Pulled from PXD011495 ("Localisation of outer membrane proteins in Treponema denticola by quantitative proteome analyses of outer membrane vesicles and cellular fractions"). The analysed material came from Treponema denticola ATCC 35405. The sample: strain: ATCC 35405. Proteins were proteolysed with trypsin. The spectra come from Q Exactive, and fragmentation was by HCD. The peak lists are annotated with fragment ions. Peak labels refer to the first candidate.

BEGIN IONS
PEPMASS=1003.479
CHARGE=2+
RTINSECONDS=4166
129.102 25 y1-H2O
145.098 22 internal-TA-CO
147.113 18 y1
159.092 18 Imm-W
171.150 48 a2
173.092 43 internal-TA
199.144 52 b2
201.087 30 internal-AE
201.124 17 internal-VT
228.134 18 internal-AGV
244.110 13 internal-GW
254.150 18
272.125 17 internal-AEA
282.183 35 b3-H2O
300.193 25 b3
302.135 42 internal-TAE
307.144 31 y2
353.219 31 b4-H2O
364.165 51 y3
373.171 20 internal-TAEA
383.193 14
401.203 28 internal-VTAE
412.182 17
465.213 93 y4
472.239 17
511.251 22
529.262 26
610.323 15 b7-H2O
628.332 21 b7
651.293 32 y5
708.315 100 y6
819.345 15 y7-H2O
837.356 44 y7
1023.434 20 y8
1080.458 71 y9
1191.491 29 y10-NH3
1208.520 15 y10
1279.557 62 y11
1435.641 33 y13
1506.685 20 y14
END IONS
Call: VVTAEAGVAQGWEGWTGC[Carbamidomethyl]K
Confidence: very strong, 99%
Modified residues: carbamidomethylation on C18 | Elemental formula: C88H132N24O28S | Theoretical neutral mass: 2004.9364 Da | Matched intensity: 91% | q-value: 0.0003 | From protein: Transketolase (tkt, Q73N48) | Position in protein: 621-639 | Taxon: Treponema denticola